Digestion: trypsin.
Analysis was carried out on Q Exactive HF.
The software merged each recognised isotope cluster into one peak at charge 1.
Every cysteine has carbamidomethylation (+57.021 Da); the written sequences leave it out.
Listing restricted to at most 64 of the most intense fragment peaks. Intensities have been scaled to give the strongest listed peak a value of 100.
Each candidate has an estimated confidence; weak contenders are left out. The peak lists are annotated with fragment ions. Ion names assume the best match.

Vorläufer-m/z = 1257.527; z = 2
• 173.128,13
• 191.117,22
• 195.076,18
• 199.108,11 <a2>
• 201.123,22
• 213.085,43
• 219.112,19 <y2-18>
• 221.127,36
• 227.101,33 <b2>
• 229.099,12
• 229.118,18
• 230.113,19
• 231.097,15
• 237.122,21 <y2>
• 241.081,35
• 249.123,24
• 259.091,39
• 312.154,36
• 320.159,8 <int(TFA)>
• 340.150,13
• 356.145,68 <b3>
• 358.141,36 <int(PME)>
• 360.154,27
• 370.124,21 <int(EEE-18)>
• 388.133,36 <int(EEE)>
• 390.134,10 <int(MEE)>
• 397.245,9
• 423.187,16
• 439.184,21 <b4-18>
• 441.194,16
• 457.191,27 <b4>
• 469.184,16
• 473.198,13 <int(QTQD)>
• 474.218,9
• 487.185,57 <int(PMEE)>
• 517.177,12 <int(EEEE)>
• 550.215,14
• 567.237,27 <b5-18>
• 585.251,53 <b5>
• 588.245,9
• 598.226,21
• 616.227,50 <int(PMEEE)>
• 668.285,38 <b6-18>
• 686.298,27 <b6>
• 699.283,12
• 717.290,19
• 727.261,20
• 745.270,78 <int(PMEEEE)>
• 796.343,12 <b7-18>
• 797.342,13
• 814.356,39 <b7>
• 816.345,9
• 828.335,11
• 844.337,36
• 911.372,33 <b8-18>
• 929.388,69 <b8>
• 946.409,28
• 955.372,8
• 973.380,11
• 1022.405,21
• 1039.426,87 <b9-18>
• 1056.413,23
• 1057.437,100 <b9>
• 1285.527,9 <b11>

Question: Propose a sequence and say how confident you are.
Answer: {"PEETQTQDQPMEEEEVETFAF": 0.99}

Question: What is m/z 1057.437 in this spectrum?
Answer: m/z 1057.437 corresponds to b9, i.e. the first 9 residues (PEETQTQDQ), charge 1+.

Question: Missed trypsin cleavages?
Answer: Missed sites: 0.

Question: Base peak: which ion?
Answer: m/z 1057.437 is due to b9, that is, the first 9 residues (PEETQTQDQ), charge 1+.

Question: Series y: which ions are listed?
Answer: y2.